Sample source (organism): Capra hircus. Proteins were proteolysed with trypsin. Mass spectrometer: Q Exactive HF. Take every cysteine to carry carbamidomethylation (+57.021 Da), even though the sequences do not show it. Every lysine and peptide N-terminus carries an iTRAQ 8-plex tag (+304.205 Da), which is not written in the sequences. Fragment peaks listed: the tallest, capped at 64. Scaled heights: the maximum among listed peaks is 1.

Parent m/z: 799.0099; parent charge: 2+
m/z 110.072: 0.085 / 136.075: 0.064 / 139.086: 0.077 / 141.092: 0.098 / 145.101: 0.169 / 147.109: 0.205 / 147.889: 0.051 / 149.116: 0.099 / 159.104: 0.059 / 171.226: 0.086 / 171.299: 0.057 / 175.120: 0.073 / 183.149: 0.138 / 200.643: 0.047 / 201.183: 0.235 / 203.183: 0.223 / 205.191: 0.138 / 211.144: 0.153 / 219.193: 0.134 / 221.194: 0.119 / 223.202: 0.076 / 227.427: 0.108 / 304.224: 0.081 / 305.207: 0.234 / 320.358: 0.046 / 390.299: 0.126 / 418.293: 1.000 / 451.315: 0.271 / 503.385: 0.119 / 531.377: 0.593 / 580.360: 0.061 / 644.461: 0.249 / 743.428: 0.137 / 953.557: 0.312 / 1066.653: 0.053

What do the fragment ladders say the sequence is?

The uncharged mass of the precursor at m/z 799.0099 (2+) is 1596.005 Da.

Starting from water plus a proton (19.018), the y series reads from the C-terminus:
y1 451.315: +432.297 = K(+304.21)
y2 580.360: +129.045 = E
y3 743.428: +163.068 = Y
y5 953.557: +210.129 = possibly L/I + P
y6 1066.653: +113.096 = L/I
What is left from the last y ion to MH+: 530.36 = perhaps L/I + L/I, after taking off the terminal +304.21

b ions read from the N-terminal end; the starting point is a proton (1.007):
b1 418.293: +417.286 = L/I with the terminal +304.21
b2 531.377: +113.084 = L/I
b3 644.461: +113.084 = L/I

These singly charged ions give only part of the sequence: LLL[gap 210.129]YEK. L stands for leucine or isoleucine, which have the same mass.

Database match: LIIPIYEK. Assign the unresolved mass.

PI weighs 210.137, for the gap of 210.129.
Peptide mass: 1596.011 Da (calculated).

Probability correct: 0.98
Ions assigned: 451.315 y1 +K; 580.360 y2 +E; 743.428 y3 +Y; 953.557 y5 +PI; 1066.653 y6 +I; 418.293 b1 +L; 531.377 b2 +I; 644.461 b3 +I; 390.299 a1; 503.385 a2; 183.149 IP-CO internal; 211.144 IP internal; 136.075 immonium Y